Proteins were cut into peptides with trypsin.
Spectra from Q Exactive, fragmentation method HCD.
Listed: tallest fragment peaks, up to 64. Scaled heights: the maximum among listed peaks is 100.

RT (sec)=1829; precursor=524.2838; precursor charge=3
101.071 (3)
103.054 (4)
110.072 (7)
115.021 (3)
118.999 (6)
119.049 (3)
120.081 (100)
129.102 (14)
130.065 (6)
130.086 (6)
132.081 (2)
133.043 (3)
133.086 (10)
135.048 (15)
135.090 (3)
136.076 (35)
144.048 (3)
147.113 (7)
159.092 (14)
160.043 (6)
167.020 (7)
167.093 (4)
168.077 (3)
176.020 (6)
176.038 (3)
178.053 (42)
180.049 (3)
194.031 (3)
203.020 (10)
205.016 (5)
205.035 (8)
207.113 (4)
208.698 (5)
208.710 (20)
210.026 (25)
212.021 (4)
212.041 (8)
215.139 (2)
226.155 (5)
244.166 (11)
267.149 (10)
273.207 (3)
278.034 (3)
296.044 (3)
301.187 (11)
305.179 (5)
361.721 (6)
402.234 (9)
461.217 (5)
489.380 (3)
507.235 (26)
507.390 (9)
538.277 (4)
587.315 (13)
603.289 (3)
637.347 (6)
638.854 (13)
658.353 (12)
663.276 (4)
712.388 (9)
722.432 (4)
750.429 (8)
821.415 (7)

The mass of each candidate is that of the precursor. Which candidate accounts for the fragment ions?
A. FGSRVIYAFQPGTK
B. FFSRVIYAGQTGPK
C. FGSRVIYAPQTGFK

The answer is FFSRVIYAGQTGPK, option B. b and y ion matches: 4 for A, 12 for B and 2 for C.

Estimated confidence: 99%
Assigned peaks: y1 147.113 | y2 244.166 | y3 301.187 | y4 402.234 | y6 587.315 | y7 658.353 | y8 821.415 | y12^2 638.854 | y13^2 712.388 | b4 538.277 | b5 637.347 | b6 750.429 | y1-H2O 129.102 | y1-NH3 130.086 | y2-H2O 226.155 | a2 267.149 | a6 722.432 | Imm-Q 101.071 | Imm-F 120.081 | Imm-Y 136.076